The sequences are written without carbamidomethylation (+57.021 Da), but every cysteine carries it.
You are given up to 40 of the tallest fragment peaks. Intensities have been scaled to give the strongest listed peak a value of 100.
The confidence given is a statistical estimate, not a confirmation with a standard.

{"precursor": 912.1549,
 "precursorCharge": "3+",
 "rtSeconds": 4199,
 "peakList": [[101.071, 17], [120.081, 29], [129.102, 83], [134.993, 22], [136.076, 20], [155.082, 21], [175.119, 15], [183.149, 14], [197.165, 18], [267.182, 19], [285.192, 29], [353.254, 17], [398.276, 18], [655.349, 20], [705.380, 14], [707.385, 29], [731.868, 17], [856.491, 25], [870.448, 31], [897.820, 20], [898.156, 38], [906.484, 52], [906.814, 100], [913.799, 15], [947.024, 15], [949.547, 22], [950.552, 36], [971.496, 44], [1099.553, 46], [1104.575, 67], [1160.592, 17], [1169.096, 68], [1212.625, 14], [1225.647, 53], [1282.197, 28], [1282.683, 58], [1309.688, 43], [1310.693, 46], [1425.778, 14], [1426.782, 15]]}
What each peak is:
m/z 175.12: y1
m/z 707.39: y6
m/z 870.45: y7
m/z 971.50: y8
m/z 1099.55: y9
m/z 1309.69: y11
m/z 655.35: y11^2
m/z 947.02: y16^2
m/z 1104.58: y19^2
m/z 1169.10: y20^2
m/z 1225.65: y21^2
m/z 285.19: b2
m/z 398.28: b3
m/z 1425.78: b12
m/z 1160.59: y20-17^2
m/z 267.18: b2-18
m/z 906.48: precursor-17^3
m/z 101.07: imm(Q)
m/z 120.08: imm(F)
m/z 136.08: imm(Y)
m/z 906.81: precursor-17^3 13C
m/z 1310.69: y11 13C
m/z 1426.78: b12 13C
Best candidate: [Carbamyl]-KLLEGEESRINLPIQTYSALNFR
Reliability: 0.99
Competing matches: none in contention
Modifications: carbamylation on the N-terminus | Molecular formula: C121H196N34O38 | Theoretical neutral mass: 2733.4450 Da | Precursor error: -0.8 ppm | Intensity explained: 64% | Protein's organism: Homo sapiens | Measured neutral mass: 2733.443 Da

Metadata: Biological source: Homo sapiens. Tissue homogenised in OFFGel buffer (urea, thiourea, DTT); 2 mg protein OFFGel fractionated (pH 3-10, 12 fractions); acetone precipitation, reduction, alkylation, trypsin digestion, stage-tip cleanup; 120 min acetonitrile gradient on Q Exactive, DDA. Experimental condition: run type: fraction series; material: ureter tissue; clinical group: healthy; extract: whole tissue protein extract, OFFGel isoelectric focusing prefractionation, tryptic digest; method: Q Exactive, 120 min reversed-phase gradient, DDA; fraction: OFFGel fraction 4. Protease: trypsin. Fragmented by HCD.